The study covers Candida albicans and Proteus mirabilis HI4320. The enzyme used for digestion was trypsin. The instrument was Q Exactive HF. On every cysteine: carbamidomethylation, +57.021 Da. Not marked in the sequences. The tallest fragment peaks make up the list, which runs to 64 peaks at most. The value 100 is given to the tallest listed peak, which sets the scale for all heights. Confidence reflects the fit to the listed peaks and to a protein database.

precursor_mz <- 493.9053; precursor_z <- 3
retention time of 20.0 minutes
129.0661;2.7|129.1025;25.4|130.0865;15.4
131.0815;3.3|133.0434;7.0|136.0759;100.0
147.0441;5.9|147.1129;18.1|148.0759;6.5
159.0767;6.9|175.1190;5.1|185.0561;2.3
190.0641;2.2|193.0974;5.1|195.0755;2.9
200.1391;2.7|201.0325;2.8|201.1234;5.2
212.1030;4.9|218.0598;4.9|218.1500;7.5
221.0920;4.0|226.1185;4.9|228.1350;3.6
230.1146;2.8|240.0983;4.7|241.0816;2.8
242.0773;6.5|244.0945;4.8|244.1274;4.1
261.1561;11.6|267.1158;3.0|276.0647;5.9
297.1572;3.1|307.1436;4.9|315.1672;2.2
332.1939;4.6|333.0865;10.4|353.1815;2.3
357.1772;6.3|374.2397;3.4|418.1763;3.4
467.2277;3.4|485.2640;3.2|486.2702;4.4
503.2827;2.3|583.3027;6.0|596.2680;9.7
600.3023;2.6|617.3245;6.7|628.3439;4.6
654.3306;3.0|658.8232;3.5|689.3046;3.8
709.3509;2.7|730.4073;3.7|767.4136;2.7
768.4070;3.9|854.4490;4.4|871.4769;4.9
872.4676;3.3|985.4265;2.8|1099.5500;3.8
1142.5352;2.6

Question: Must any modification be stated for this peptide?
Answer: Negative.

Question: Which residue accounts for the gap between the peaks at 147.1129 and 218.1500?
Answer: Delta = 71.0371; match: alanine (A) (residue mass 71.0371).

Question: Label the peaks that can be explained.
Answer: 147.1129 -> y1 +K | 218.1500 -> y2 +A | 332.1939 -> y3 +N | 628.3439 -> y6 +PAQ | 871.4769 -> y8 +SR | 658.8232 -> y12^2+ | 221.0920 -> b2 +YG | 129.1025 -> y1-H2O | 130.0865 -> y1-NH3 | 200.1391 -> y2-H2O | 201.1234 -> y2-NH3 | 315.1672 -> y3-NH3 | 767.4136 -> y7-NH3 | 854.4490 -> y8-NH3 | 418.1763 -> b7-NH3^2+ | 193.0974 -> a2 | 190.0641 -> GC-CO internal | 218.0598 -> GC internal | 276.0647 -> CD internal | 297.1572 -> PAQ internal | 333.0865 -> GCD internal | 133.0434 -> Imm-C(cam) | 136.0759 -> Imm-Y

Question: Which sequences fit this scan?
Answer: YGCDISRPAQNAK (99%)

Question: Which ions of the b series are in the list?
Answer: b2.

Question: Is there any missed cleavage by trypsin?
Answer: Missed sites: 0.

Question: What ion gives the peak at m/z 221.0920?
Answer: The peak at m/z 221.0920 belongs to b2, i.e. the first 2 residues (YG), charge 1+.

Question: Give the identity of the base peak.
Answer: m/z 136.0759 is due to Imm-Y, that is, the immonium ion of tyrosine.